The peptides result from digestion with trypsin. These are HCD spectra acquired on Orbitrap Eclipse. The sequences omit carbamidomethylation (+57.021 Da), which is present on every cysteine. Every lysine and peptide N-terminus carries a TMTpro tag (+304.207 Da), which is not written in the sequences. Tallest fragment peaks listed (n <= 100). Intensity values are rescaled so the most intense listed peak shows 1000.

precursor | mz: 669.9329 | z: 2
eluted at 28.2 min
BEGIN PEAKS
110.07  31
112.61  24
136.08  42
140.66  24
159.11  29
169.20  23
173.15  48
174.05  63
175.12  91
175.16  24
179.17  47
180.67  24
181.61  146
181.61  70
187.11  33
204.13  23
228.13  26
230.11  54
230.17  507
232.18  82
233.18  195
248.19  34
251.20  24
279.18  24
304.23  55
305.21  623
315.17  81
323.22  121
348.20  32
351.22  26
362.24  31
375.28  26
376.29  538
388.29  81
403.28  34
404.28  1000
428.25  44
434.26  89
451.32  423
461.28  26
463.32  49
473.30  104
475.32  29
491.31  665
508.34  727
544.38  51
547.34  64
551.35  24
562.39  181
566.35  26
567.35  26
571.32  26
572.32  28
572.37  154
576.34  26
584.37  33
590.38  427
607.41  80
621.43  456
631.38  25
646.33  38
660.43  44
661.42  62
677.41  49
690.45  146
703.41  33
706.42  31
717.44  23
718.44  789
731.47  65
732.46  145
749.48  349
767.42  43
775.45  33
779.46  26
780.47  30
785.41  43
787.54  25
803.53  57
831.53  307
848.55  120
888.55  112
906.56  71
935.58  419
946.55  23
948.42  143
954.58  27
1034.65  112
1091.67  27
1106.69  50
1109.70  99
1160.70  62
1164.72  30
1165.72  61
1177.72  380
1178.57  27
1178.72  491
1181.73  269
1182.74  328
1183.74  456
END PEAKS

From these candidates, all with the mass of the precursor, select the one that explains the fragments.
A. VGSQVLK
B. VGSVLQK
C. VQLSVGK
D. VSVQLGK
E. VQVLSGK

Option D. Matching b and y ions: 4 for A, 4 for B, 8 for C, 12 for D and 6 for E.

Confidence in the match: confident
Matched peaks: 159.11 is internal SV-CO, 187.11 is internal SV, 228.13 is internal VQ, 305.21 is cleaved tag, 315.17 is internal SVQ, 376.29 is a1, 404.28 is b1, 428.25 is internal SVQL, 451.32 is y1, 463.32 is a2, 473.30 is b2-H2O, 491.31 is b2, 508.34 is y2, 562.39 is a3, 572.37 is b3-H2O, 590.38 is b3, 621.43 is y3, 661.42 is prec-NH3++, 690.45 is a4, 718.44 is b4, 731.47 is y4-H2O, 732.46 is y4-NH3, 749.48 is y4, 803.53 is a5, 831.53 is b5, 848.55 is y5, 888.55 is b6, 935.58 is y6